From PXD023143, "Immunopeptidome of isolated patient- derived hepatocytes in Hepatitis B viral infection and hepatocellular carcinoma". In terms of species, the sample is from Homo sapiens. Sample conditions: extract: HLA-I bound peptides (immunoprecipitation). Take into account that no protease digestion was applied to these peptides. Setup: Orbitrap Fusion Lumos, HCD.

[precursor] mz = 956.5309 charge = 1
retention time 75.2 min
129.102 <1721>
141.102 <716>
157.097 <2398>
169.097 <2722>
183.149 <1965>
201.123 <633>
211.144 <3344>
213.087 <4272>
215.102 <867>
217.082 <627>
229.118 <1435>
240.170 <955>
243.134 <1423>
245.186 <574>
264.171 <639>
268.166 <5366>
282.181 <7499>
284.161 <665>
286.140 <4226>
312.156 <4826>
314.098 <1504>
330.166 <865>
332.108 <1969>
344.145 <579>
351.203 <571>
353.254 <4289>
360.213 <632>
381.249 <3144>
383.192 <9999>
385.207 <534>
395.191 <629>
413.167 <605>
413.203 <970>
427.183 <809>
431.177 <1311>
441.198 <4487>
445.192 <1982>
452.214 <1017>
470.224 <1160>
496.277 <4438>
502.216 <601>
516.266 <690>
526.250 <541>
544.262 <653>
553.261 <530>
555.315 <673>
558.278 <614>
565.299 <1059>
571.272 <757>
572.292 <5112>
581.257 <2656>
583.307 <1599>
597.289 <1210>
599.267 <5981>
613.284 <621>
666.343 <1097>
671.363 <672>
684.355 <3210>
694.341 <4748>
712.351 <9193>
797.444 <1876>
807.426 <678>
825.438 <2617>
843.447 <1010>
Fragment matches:
383.192  internal PAVD
712.351  b7
282.181  b3
599.267  internal PAVDSE
268.166  internal PAV
312.156  internal SEI-H2O
694.341  b7-H2O
496.277  b5
353.254  a4
211.144  b2
684.355  a7
381.249  b4
825.438  b8
445.192  internal DSEI
332.108  internal DSE
183.149  a2
797.444  a8
583.307  b6
314.098  internal DSE-H2O
431.177  internal VDSE
470.224  internal PAVDS
565.299  b6-H2O
843.447  y8
330.166  internal SEI
807.426  b8-H2O
555.315  a6
558.278  y5-H2O
245.186  y2
Interpretation: LPAVDSEIL [0.99]
Modified residues: none
Elemental formula: C43H73N9O15
Theoretical neutral mass: 955.5226 Da
Precursor mass error: +1.1 ppm
Explained intensity: 64%
From protein: UBX domain-containing protein 7 (UBXN7, O94888)
Residues: 384-392
Organism: Homo sapiens
Measured neutral mass: 955.524 Da
Residues the ladder does not order: none
Further peaks fit a co-eluting peptide: GVEVPDVEL (1+), giving b2 157.097, b3 286.140, y3 360.213, b4 385.207, y5 572.292, b6 597.289, y6 671.363